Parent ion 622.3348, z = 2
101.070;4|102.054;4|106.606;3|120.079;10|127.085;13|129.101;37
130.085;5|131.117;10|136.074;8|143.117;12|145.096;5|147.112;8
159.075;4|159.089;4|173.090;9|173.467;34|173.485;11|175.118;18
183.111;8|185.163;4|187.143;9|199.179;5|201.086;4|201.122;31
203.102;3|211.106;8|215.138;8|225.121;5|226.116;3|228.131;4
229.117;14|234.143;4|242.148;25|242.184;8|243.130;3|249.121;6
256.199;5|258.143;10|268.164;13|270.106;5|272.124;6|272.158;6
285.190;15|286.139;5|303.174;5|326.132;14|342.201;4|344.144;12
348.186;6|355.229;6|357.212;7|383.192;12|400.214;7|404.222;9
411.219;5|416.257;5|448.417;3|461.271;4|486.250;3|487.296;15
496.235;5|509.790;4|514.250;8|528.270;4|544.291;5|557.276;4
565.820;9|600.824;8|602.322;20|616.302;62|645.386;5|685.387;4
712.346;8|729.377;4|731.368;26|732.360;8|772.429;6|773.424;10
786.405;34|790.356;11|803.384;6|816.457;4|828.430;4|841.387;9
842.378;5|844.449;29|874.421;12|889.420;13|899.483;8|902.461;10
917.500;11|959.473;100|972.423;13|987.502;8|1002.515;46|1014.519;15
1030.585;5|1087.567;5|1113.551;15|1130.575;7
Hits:
  [+43.0058]-IKDLEDALQR (prob. 85%)
  another sequence or form (prob. 15%)
Mods: carbamylation on the N-terminus; Formula: C52H90N16O19; Calculated monoisotopic mass: 1242.6568 Da; Intensity explained: 30%; Observed mass: 1242.655 Da; Stretches of unproven order: none
Marked peaks:
ion	m/z
y1	175.118
y2	303.174
y3	416.257
y4	487.296
y5	602.322
y6	731.368
y7	844.449
y8	959.473
y9	1087.567
y9++	544.291
b2	285.190
b3	400.214
b2-NH3	268.164
b3-NH3	383.192
a1	129.101
int(KDL)	357.212
int(KDLE)	486.250
Imm-Q	101.070
Imm-E	102.054

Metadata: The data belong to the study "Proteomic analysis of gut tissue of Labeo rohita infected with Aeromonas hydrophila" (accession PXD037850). The sample material stems from Labeo rohita. Sample details: material: intestine tissue; treatment: vehicle (PBS injection); time: 48 hours post infection. Proteolysis: trypsin. MS instrument: Orbitrap Fusion | fragmentation: HCD.